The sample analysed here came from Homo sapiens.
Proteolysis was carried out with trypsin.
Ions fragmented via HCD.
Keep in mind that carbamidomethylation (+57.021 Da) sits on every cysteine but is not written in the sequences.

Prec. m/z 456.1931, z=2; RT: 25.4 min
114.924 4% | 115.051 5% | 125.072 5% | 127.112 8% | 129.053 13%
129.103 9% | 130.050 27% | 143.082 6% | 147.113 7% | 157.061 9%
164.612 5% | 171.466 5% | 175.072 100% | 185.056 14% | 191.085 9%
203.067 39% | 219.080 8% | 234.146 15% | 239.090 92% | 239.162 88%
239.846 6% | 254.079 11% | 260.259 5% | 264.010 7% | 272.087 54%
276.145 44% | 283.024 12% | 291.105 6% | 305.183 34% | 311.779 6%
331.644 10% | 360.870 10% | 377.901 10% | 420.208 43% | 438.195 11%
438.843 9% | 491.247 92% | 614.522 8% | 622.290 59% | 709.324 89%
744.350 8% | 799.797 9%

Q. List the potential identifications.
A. DSSMADASK, probability 0.99

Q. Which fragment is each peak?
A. y1-18 at 129.103; y1 at 147.113; a2 at 175.072; b2-18 at 185.056; internal SM-28 at 191.085; b2 at 203.067; internal SM at 219.080; y2 at 234.146; b3-18 at 272.087; y3 at 305.183; y4 at 420.208; y5 at 491.247; y6 at 622.290; y7 at 709.324

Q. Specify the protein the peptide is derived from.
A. Paired amphipathic helix protein Sin3a (SIN3A, Q96ST3), residues 449 to 457.

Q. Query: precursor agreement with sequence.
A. m/z calculated: 456.1924. Resulting error: +1.6 ppm.

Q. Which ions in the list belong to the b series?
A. b2.

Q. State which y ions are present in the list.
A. y1, y2, y3, y4, y5, y6 and y7.